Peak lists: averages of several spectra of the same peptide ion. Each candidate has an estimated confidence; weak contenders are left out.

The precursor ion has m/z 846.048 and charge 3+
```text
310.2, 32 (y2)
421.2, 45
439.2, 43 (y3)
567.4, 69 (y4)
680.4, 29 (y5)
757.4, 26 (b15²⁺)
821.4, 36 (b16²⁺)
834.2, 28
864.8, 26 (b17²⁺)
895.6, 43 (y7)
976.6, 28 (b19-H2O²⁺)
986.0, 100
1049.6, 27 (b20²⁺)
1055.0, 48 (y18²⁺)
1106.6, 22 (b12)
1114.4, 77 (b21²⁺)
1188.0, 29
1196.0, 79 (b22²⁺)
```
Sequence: (ac)-AAGGEGSSNVFSMFEQSQIQEYK
How sure: fairly high
Chemical formula: C109H162N28O40S
Calculated monoisotopic mass: 2535.1224 Da
Share of listed intensity explained: 74%
From protein: Myosin regulatory light chain 2, skeletal muscle isoform A (mylpfa, O93409)
Protein positions: 10-32
Protein's organism: Danio rerio

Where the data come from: The biological source of the sample is Danio rerio. Note that fragmentation was by CID. Low-resolution MS/MS; allow 0.5 m/z on fragment masses.